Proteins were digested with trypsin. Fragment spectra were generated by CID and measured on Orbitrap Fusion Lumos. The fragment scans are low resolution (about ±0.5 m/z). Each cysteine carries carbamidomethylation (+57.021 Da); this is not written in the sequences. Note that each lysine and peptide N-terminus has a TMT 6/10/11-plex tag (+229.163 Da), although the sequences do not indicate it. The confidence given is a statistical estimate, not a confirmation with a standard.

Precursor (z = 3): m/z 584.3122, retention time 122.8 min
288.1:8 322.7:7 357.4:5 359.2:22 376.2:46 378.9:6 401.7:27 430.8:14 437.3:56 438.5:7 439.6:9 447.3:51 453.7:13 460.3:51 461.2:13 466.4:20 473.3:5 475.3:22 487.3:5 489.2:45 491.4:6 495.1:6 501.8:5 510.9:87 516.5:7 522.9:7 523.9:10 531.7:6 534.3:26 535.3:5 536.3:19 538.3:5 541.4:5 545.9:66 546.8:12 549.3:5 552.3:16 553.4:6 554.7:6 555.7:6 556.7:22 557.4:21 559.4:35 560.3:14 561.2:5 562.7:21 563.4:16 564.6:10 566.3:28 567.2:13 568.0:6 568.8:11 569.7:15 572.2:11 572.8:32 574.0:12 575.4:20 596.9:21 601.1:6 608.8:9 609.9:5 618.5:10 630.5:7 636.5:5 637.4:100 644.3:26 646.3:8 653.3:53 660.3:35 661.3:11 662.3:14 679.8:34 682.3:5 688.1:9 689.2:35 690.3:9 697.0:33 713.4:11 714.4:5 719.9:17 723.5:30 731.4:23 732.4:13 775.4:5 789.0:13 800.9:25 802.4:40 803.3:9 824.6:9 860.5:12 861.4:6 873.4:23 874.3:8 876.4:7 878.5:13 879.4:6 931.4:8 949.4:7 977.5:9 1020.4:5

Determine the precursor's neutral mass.
1749.915 Da; that is (m/z − 1.00728) times 3.

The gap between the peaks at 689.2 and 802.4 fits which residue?
A gap of 113.2 fits leucine or isoleucine (L/I), residue mass 113.1.

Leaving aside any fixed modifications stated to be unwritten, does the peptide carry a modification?
Yes, report oxidation on M7.

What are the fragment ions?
{"b10-H2O++": 637.4, "b7++": 510.9, "y4": 460.3, "b5": 802.4, "y6": 660.3, "y5": 559.4, "b4": 689.2, "b11++": 697.0, "b12-H2O++": 723.5, "b6": 873.4, "y7": 731.4, "y9++": 475.3, "y3": 359.2, "b13++": 789.0, "y8": 878.5, "y4 iso1": 461.2, "y6 iso1": 661.3, "y8++": 439.6, "b5 iso1": 803.3, "b4 iso1": 690.3, "b10++": 646.3, "y2": 288.1, "b6 iso1": 874.3, "y9": 949.4, "y10++": 531.7, "y8 iso1": 879.4, "b7": 1020.4}

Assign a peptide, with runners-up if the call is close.
SNEEIAM[Oxidation]ATVTALR 99%

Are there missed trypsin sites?
Missed cleavages: none.

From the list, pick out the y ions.
y2, y3, y4, y5, y6, y7, y8, y9 and y10.

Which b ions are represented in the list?
b4, b5, b6, b7, b10, b11 and b13.

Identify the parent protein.
Fructose-bisphosphate aldolase A (Aldoa, P05064), residues 245 to 258; the same sequence is also encoded elsewhere (other genes: 1).